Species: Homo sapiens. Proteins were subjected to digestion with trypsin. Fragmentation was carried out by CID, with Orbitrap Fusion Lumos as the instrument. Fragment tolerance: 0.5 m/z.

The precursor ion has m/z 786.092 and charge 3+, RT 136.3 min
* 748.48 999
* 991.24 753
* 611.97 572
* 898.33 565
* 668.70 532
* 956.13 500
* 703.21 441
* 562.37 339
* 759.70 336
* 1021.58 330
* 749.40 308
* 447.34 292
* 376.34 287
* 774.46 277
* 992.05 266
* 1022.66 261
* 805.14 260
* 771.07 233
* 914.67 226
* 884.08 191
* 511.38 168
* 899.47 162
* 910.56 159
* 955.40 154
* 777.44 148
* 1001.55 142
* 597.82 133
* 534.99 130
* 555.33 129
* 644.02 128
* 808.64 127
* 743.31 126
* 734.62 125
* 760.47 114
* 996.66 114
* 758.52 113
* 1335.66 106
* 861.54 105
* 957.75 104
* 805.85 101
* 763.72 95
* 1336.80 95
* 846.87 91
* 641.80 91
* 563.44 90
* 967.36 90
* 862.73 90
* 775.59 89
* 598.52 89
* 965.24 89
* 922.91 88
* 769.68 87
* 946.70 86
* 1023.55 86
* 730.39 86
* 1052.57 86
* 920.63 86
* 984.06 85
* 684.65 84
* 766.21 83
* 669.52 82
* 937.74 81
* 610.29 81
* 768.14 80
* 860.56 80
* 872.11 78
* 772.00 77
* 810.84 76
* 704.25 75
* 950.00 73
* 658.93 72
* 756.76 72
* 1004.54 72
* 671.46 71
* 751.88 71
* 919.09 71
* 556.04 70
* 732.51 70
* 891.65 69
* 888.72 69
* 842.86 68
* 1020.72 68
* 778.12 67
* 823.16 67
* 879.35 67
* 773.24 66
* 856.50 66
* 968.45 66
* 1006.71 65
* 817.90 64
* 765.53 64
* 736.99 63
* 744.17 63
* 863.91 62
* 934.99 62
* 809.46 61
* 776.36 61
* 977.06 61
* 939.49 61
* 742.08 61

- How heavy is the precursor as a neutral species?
  The value is 2355.254 Da, the product of (m/z − 1.00728) and 3.

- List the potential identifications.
    (tmt)-HLISGAEDGLIC(cam)IWDAK(tmt) (prob. 0.99)

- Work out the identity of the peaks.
  376.34 = y1; 447.34 = y2; 511.38 = y6²⁺; 555.33 = b9²⁺; 562.37 = y3; 563.44 = y3 isotope; 611.97 = b10²⁺; 668.70 = b11²⁺; 748.48 = y4; 749.40 = y4 isotope; 805.14 = b13²⁺; 808.64 = b6; 809.46 = b6 isotope; 861.54 = y5; 898.33 = b14²⁺; 946.70 = b15-H2O²⁺; 991.24 = b16²⁺; 1004.54 = y6-NH3; 1021.58 = y6; 1022.66 = y6 isotope; 1052.57 = b8

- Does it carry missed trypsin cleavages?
  Missed sites: 0.

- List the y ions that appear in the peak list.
  y1, y2, y3, y4, y5 and y6.

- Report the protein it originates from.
  p21-activated protein kinase-interacting protein 1 (PAK1IP1, Q9NWT1), residues 95 to 111.

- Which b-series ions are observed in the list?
  b6, b8, b9, b10, b11, b13, b14 and b16.